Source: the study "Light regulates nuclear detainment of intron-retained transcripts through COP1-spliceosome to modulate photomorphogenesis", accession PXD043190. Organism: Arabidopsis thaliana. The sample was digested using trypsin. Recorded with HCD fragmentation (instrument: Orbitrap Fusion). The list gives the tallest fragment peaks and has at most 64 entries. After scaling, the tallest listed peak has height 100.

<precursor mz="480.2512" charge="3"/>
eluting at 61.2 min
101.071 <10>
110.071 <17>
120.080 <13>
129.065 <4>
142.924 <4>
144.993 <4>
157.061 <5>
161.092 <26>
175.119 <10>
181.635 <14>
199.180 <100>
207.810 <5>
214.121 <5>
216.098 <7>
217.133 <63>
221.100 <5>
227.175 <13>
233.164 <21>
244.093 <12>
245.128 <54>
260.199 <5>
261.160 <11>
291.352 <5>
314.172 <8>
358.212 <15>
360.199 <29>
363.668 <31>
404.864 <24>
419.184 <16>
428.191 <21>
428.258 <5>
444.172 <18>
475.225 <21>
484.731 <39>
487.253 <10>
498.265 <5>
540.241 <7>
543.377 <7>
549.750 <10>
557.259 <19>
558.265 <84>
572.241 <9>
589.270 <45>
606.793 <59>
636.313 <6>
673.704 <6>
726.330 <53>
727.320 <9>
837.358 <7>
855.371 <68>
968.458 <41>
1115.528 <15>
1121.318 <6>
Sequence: LIPFIEHNDANR (99%)
Mods: none
Cleavages seen: 9 of 11
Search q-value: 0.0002
Cleavage: one end was not made by the enzyme
Residues whose order the peaks leave open: A10-N11
Matched peaks:
101.071 <10> <n/a>
110.071 <17> <imm H>
120.080 <13> <imm F>
129.065 <4> <n/a>
142.924 <4> <n/a>
144.993 <4> <n/a>
157.061 <5> <n/a>
161.092 <26> <n/a>
175.119 <10> <y1>
181.635 <14> <n/a>
199.180 <100> <a2>
207.810 <5> <n/a>
214.121 <5> <n/a>
216.098 <7> <n/a>
217.133 <63> <internal PF-CO>
221.100 <5> <n/a>
227.175 <13> <b2>
233.164 <21> <internal FI-CO>
244.093 <12> <n/a>
245.128 <54> <internal PF>
260.199 <5> <n/a>
261.160 <11> <internal FI>
291.352 <5> <n/a>
314.172 <8> <n/a>
358.212 <15> <internal IPF>
360.199 <29> <y3>
363.668 <31> <y6 2+>
404.864 <24> <y10 3+>
419.184 <16> <y7-H2O 2+>
428.191 <21> <y7 2+>
428.258 <5> <n/a>
444.172 <18> <n/a>
475.225 <21> <y4>
484.731 <39> <y8 2+>
487.253 <10> <internal PFIE>
498.265 <5> <n/a>
540.241 <7> <n/a>
543.377 <7> <n/a>
549.750 <10> <y9-NH3 2+>
557.259 <19> <n/a>
558.265 <84> <y9 2+>
572.241 <9> <y5-NH3>
589.270 <45> <y5>
606.793 <59> <y10 2+>
636.313 <6> <n/a>
673.704 <6> <n/a>
726.330 <53> <y6>
727.320 <9> <n/a>
837.358 <7> <y7-H2O>
855.371 <68> <y7>
968.458 <41> <y8>
1115.528 <15> <y9>
1121.318 <6> <n/a>